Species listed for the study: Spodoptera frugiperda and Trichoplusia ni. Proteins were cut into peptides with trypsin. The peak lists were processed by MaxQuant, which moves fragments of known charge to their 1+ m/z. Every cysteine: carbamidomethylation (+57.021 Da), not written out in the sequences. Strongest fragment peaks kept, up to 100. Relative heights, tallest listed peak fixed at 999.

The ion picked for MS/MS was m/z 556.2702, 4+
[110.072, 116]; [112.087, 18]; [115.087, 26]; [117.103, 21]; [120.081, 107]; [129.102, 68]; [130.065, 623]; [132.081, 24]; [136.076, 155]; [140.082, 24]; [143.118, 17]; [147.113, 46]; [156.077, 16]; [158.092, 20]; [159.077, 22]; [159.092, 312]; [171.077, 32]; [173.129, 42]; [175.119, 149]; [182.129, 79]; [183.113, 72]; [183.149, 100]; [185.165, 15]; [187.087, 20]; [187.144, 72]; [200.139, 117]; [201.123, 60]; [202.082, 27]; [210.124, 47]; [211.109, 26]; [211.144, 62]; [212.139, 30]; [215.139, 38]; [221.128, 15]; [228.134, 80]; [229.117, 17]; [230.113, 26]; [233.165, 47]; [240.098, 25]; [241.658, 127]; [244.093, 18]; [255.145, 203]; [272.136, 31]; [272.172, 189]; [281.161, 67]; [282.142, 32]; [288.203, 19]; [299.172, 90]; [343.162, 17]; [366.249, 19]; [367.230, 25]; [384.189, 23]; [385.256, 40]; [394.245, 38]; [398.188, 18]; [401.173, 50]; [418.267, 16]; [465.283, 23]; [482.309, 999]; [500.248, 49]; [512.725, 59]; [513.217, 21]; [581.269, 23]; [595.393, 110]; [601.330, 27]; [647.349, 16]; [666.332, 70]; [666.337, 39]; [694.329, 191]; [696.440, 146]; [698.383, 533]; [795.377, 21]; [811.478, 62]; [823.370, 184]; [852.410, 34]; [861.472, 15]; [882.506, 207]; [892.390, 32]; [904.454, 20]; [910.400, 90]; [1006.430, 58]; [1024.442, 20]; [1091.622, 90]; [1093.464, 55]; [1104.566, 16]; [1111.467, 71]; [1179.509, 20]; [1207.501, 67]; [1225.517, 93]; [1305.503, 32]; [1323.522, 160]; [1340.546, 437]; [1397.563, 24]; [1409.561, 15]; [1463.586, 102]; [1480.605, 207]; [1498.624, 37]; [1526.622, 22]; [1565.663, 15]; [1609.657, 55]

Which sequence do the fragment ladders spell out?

The precursor, m/z 556.2702 with charge state 4+, has neutral mass 2221.052 Da.

The y ions, taken from the C-terminus, build up from water plus a proton (19.018):
y1 175.119: +156.101 = R
y2 272.172: +97.053 = P
y3 385.256: +113.084 = L/I
y4 482.309: +97.053 = P
y5 595.393: +113.084 = L/I
y6 696.440: +101.047 = T
Whole peptide (MH+) minus the last y ion: 1525.62 = a stretch of undetermined residues

Beginning at a proton (1.007), read the b ions from the N-terminus:
b2 272.136: +271.129 = a mass that would fit D + R
b3 401.173: +129.037 = E
b4 500.248: +99.075 = V
b6 694.329: +194.081 = a mass that would fit G + H
b7 823.370: +129.041 = E
b8 910.400: +87.030 = S
b9 1024.442: +114.042 = N
b10 1111.467: +87.025 = S
b11 1225.517: +114.050 = N
b12 1340.546: +115.029 = D
b13 1526.622: +186.076 = W

Partial sequence: (271.129 Da)EV(194.081 Da)ESNSNDWTLPLPR. L stands for leucine or isoleucine, which have the same mass.

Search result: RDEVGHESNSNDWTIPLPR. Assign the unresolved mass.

RD accounts for the 271.129 gap (calc. 271.128).
GH accounts for the 194.081 gap (calc. 194.080).
Whole peptide: calculated 2221.051 Da, measured 2221.052.

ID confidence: high
Peak labels:
* 110.072 = imm H
* 112.087 = imm R-NH3
* 158.092 = y1-NH3
* 159.092 = imm W
* 175.119 = y1
* 183.149 = IP-CO internal
* 187.144 = TI-CO internal
* 201.123 = EV-CO internal
* 202.082 = SN internal
* 211.109 = EV-H2O internal
* 211.144 = IP internal
* 215.139 = TI internal
* 229.117 = EV internal
* 241.658 = y4++
* 255.145 = y2-NH3
* 272.136 = b2
* 272.172 = y2
* 385.256 = y3
* 401.173 = b3
* 465.283 = y4-NH3
* 482.309 = y4
* 500.248 = b4
* 512.725 = b9++
* 595.393 = y5
* 666.332 = a6
* 694.329 = b6
* 696.440 = y6
* 795.377 = a7
* 823.370 = b7
* 892.390 = b8-H2O
* 910.400 = b8
* 1006.430 = b9-H2O
* 1024.442 = b9
* 1093.464 = b10-H2O
* 1111.467 = b10
* 1207.501 = b11-H2O
* 1225.517 = b11
* 1323.522 = b12-NH3
* 1340.546 = b12
* 1498.624 = a13
* 1526.622 = b13
* 1609.657 = b14-H2O